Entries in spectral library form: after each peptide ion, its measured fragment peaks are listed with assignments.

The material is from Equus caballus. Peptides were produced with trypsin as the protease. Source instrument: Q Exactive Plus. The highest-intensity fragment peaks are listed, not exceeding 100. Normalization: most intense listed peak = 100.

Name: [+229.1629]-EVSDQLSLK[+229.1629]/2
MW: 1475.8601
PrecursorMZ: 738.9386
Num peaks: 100
100.097 3
101.071 3 imm. Q
102.055 2 imm. E
110.071 8
112.087 5
115.087 3
116.071 3
120.081 4
136.076 4
138.055 11
144.066 5
155.126 2
156.076 3
158.129 2
168.065 2
173.150 8
175.119 6
175.156 9
185.092 3
186.153 6
188.159 9
195.113 2
199.108 5
204.086 4
213.087 3
219.153 3
222.157 2
226.118 2
227.102 4
229.166 3
230.170 100 intact tag
244.129 2
248.180 7
268.130 2
273.211 3
287.191 3
289.207 9
299.192 2
301.209 4
314.134 2
317.202 23
317.235 2
331.217 14 a1
343.254 2
345.198 2
358.229 5
359.212 19 b1
376.275 41 y1
388.277 8
416.270 12
487.303 2
489.359 10 y2
517.317 4 a3
545.314 21 b3
562.341 3
571.289 6
576.391 8 y3
602.334 11
612.304 2
617.365 7
659.352 6
660.373 2
674.388 3
675.388 12
685.372 3
689.423 2
703.381 26
706.907 2
715.460 6
716.460 8
716.922 8
728.908 3
729.929 13 precursor-18^2+
730.914 2
774.492 32
802.480 2
875.536 3
901.482 3 b6
903.531 3
904.535 3
932.555 12 y6
944.475 2
960.522 3 a7
970.491 4
986.477 2
988.513 7 b7
1061.612 6
1101.592 3 b8
1115.593 3
1116.614 12
1160.660 3
1246.682 2
1247.689 4
1275.715 3
1301.729 4
1302.711 4
1303.658 3
1318.748 7
1319.748 34
1322.694 3
Confidence in the match: 95%

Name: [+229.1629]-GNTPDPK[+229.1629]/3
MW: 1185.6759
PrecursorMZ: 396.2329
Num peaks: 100
102.055 21
106.050 17
110.072 100
113.108 6
115.087 3
136.076 9
141.102 7
156.077 8
167.081 2
169.097 5
170.120 3
171.076 5
173.149 4
175.119 7
175.156 4
185.092 9
186.153 3
188.159 5
197.128 3
213.087 30
215.138 3
219.655 2
220.129 4
227.103 4
227.142 44
228.641 6
229.167 3
230.170 68 intact tag
236.667 2
237.167 34 y2^2+
237.647 3
241.139 23
244.129 4
248.181 44
259.195 4 a1
277.166 11
277.663 5
284.521 2
287.191 17 b1
289.207 3
291.663 6
304.218 4
305.660 10
310.696 2
313.213 2
313.244 2
316.216 8
317.201 6
319.207 2
322.220 16
329.238 4
344.213 18
350.897 7
352.708 2
355.195 3
358.228 7
361.219 9
367.228 3
373.240 9 a2
374.715 3
375.216 30
375.266 2
376.275 69 y1
386.262 5
401.234 32 b2
426.278 5
429.300 3
430.249 2
430.292 2
442.750 18
453.276 8
456.255 3
456.747 20
457.298 3
458.249 10
463.307 25
472.328 5
473.329 93 y2
474.275 24
475.287 3
475.348 5
478.268 15
481.272 19
484.270 8 b3-18
485.261 2
492.267 13
502.282 32 b3
506.303 4
517.343 3
527.804 4
531.332 4
576.390 10
582.317 3
588.349 3 y3
590.368 3
610.308 4
705.430 3
714.357 7 b5
749.420 2
912.478 2
Confidence in the match: 98%

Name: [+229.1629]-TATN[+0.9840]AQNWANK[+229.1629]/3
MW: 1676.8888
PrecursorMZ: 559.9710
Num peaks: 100
101.071 15 imm. Q
102.055 4
110.072 28
120.081 8
132.081 7
133.043 3
136.076 7
156.077 10
158.060 5
159.078 3
159.092 57 imm. W
170.060 4
173.150 8
175.086 3
175.119 8
175.156 5
176.159 5
186.153 4
188.159 8
203.102 3
213.086 3
213.123 3
219.076 6
226.082 4
229.168 3
230.114 6
230.170 100 intact tag
231.098 4
248.180 29
257.075 3
273.134 4
273.212 6
282.691 4
287.191 3
295.207 3
301.209 14
301.245 3
303.223 3 a1
313.244 3
315.260 3
317.201 3
328.225 5
329.238 4
330.270 3
331.204 12
331.701 3
343.254 8
345.193 3
372.242 3
376.275 40 y1
392.256 8
394.776 3
402.255 9 b2
406.254 4
414.292 5
416.732 3
427.774 6
431.288 3
432.228 3
446.242 4
451.322 3
456.278 4
459.276 5
463.307 7
473.285 4
485.293 3 b3-18
489.363 10
490.317 30 y2
503.301 8 b3
527.376 4
527.760 3
528.813 3
531.342 3
544.326 3 y3-17
591.372 3
604.397 4
616.351 3
617.332 3
618.328 32 b4
632.325 5
661.379 3
666.417 3
689.366 19 b5
745.408 3
747.430 5 y4
760.450 4
760.942 3
761.443 4
789.430 4 a6
817.418 8 b6
818.437 3
820.477 3
854.540 3
861.476 3 y5
889.544 3
903.474 3 a7
931.466 12 b7
960.620 7
961.599 19
962.565 18
Confidence in the match: 98%